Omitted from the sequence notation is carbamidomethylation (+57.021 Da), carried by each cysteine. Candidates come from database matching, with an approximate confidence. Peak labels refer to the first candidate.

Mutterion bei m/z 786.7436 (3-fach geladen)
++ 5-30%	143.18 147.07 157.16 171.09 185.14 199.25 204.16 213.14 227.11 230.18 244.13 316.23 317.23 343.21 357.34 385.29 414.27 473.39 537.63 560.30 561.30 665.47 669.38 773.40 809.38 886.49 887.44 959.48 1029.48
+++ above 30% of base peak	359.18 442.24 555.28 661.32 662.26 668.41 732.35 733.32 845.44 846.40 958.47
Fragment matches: {"a2": 143.18, "y1": 147.07, "b2": 171.09, "y2": 204.16, "y3": 317.23, "b4": 343.21, "a5": 414.27, "b5": 442.24, "b6": 555.28, "y5": 560.30, "y6": 661.32, "b12^2": 665.47, "b7": 668.41, "b7 isotope": 669.38, "y7": 732.35, "y7 isotope": 733.32, "y8": 845.44, "y8 isotope": 846.40, "y9": 958.47, "y10": 1029.48}
Rank 1: GIGDVLIAW[+31.9898]ENEALLATNELGK [0.80]

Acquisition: The sample was sourced from Salmonella phage SPN3US. Recorded for this sample: material: cells; medium: M9CA medium with glucose. Digested with trypsin. Spectra from Orbitrap Fusion Lumos. The fragment scans are low resolution (about ±0.5 m/z).